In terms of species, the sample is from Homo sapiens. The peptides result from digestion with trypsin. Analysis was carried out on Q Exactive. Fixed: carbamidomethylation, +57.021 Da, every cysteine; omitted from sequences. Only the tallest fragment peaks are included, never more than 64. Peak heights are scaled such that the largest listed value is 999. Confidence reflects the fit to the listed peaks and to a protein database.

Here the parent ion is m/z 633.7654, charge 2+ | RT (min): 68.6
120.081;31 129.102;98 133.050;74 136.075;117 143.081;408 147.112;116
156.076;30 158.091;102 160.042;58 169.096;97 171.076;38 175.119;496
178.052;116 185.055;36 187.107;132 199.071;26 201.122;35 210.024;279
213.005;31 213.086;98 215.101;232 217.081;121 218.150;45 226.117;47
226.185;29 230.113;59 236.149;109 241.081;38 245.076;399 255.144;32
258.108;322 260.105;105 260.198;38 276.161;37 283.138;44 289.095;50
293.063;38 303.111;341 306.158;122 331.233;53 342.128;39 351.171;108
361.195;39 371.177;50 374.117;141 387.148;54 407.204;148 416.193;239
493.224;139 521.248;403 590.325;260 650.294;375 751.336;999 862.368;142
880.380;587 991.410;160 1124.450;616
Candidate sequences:
  [Carbamyl]-VDEETENTMR: 85%
  other: 15%
Monoisotopic mass: 1265.5194 Da | Error: -2.5 ppm | Cleavages seen: 9 of 9 | Source protein: Collagen alpha-1(XII) chain (COL12A1, Q99715) | Location: 1004-1013 | Protein's organism: Homo sapiens
Ion assignments: 751.336 is y6+, 1124.450 is y9+, 880.380 is y7+, 175.119 is y1+, 143.081 is b1+, 521.248 is y4+, 245.076 is DE internal, 650.294 is y5+, 258.108 is b2+, 991.410 is y8-H2O+, 407.204 is y3+, 862.368 is y7-H2O+, 374.117 is DEE internal, 306.158 is y2+, 217.081 is DE-CO internal, 158.091 is y1-NH3+, 230.113 is a2+, 387.148 is b3+